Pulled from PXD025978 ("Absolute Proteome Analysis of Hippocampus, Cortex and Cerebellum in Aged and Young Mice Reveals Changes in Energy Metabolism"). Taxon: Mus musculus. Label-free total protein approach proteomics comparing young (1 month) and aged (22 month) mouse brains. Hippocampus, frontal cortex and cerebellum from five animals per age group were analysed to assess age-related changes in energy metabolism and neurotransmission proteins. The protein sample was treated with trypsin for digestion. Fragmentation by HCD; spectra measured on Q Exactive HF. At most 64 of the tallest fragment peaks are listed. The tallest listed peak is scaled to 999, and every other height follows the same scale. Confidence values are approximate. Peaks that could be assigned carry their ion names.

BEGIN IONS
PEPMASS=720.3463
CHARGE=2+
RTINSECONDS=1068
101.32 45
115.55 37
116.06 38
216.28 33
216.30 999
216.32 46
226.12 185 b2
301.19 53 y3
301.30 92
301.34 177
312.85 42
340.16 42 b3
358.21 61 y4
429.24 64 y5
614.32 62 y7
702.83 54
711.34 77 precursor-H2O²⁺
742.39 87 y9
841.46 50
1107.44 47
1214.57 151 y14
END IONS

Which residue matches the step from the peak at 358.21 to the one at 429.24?
The residue matching the gap of 71.03 is alanine (A), residue mass 71.04.

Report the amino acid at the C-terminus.
Lysine, symbol K.

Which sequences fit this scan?
PQNSGDVGAGQAGPGK
Posterior probability: 99%

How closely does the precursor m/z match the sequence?
The theoretical value, m/z 720.3473, yields a relative error of -1.4 ppm.

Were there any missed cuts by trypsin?
No missed sites.